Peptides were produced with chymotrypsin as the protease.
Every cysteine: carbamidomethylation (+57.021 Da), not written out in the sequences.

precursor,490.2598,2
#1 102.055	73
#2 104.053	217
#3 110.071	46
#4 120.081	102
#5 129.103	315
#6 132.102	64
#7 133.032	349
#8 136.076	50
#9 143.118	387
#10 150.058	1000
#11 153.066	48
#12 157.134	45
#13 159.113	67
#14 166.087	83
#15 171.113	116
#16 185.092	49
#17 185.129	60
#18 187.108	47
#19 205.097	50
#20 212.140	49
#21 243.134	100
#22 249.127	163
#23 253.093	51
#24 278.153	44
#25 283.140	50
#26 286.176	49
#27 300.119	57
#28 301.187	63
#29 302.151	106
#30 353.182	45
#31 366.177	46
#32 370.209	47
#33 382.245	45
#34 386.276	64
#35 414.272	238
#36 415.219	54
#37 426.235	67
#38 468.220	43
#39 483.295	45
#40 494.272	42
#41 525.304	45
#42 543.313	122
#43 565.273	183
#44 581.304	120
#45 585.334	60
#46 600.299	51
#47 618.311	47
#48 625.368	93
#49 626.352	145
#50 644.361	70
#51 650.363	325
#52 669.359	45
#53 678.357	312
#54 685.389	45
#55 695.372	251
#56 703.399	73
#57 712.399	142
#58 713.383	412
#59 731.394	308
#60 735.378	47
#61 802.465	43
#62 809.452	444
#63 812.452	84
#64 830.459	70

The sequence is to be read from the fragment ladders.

For precursor m/z 490.2598 and charge 2+: neutral mass 978.505 Da.

Take a proton (1.007) as the start and read the b series from the N-terminus:
b? 301.187: +300.180 = a gap, left open
b? 414.272: +113.085 = L/I
b? 543.313: +129.041 = E
b? 644.361: +101.048 = T
b? 731.394: +87.033 = S
b? 830.459: +99.065 = V
Between the last b ion and the whole peptide (MH+ - H2O): 131.04 = M

What the steps support is <gap 300.180>LETSVM; they leave the rest open. Mass does not tell L from I, so L stands for either.

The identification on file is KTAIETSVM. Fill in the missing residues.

- KTA: calculated 300.180, observed 300.180
Whole peptide: calculated 978.506 Da, measured 978.505.

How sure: confident
Matched peaks: y1 (150.058), b7-H2O (713.383), b7 (731.394), b4 (414.272), imm(M) (104.053), y2 (249.127), b6-H2O (626.352), b5 (543.313), b8-H2O (812.452), imm(E) (102.055), a7 (703.399), b6 (644.361), b8 (830.459), a4 (386.276), b3 (301.187), TAIE internal (415.219), TAI internal (286.176), b2-H2O (212.140), b5-H2O (525.304), a8 (802.465)